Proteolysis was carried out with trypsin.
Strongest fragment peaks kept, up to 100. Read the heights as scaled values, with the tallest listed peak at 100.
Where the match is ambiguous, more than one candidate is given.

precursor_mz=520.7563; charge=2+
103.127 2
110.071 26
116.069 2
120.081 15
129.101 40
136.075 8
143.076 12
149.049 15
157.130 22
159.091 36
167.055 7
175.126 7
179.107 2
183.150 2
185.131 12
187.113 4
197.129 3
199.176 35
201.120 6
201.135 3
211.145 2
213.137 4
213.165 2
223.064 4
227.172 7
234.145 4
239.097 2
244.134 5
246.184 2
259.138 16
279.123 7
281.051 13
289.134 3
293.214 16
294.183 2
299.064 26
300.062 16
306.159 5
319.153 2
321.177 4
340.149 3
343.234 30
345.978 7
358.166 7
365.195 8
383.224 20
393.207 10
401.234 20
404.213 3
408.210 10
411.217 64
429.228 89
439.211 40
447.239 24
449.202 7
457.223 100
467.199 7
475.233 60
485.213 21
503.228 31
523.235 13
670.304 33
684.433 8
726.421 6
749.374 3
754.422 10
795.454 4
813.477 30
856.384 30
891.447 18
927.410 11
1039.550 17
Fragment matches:
m/z 234.145: y2 +SK
m/z 321.177: y3 +S
m/z 408.210: y4 +S
m/z 523.235: y5 +D
m/z 670.304: y6 +F
m/z 856.384: y7 +W
m/z 185.131: b2 +LA
m/z 129.101: y1-H2O
m/z 120.081: immonium F
m/z 159.091: immonium W
Possible peptides:
- LAWFDSSSK (confidence 90%)
Modifications: none; Precursor mass error: +0.6 ppm; Intensity explained: 17%; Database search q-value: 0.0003; Order not fixed by the main ion series: L1-A2, S8-K9